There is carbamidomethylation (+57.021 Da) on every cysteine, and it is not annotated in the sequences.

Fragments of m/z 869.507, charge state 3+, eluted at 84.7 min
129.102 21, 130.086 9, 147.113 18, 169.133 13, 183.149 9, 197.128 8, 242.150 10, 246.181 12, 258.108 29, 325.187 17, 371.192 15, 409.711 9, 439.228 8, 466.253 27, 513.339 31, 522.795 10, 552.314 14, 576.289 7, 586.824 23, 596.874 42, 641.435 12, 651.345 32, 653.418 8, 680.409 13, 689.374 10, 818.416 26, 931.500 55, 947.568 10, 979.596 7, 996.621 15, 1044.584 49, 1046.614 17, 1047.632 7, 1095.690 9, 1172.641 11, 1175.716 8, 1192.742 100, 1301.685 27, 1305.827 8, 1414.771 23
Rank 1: PINHNLELIQELPVQNLKPAVVK
Probability: 99%
Next best: nothing close
Modifications: none
Theoretical neutral mass: 2605.4956 Da
Explained intensity: 96%
Bonds covered: 15 of 22
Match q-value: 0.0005
Peptide ends: one end was not made by the enzyme
Residues the ladder does not order: P1-N3, H4-N5, Q15-L17, P19-V21
Labelled peaks: [(129.102, "y1-H2O"), (130.086, "y1-NH3"), (147.113, "y1"), (169.133, "PV-CO internal"), (183.149, "a2"), (197.128, "PV internal"), (242.150, "IQ internal"), (246.181, "y2"), (258.108, "QE internal"), (325.187, "b3"), (371.192, "IQE internal"), (409.711, "b7 2+"), (439.228, "PVQN internal"), (466.253, "b8 2+"), (513.339, "y5"), (522.795, "b9 2+"), (552.314, "PVQNL internal"), (576.289, "b5"), (586.824, "b10 2+"), (596.874, "y11 2+"), (641.435, "y6"), (651.345, "b11 2+"), (653.418, "y12 2+"), (680.409, "PVQNLK internal"), (689.374, "b6"), (818.416, "b7"), (931.500, "b8"), (979.596, "y9-NH3"), (996.621, "y9"), (1044.584, "b9"), (1095.690, "y10"), (1172.641, "b10"), (1175.716, "y11-NH3"), (1192.742, "y11"), (1301.685, "b11"), (1305.827, "y12"), (1414.771, "b12")]

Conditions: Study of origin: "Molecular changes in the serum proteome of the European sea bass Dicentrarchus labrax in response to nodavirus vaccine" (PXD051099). Sample species: Dicentrarchus labrax. enzyme=trypsin. Note that the instrument was Orbitrap Exploris 480.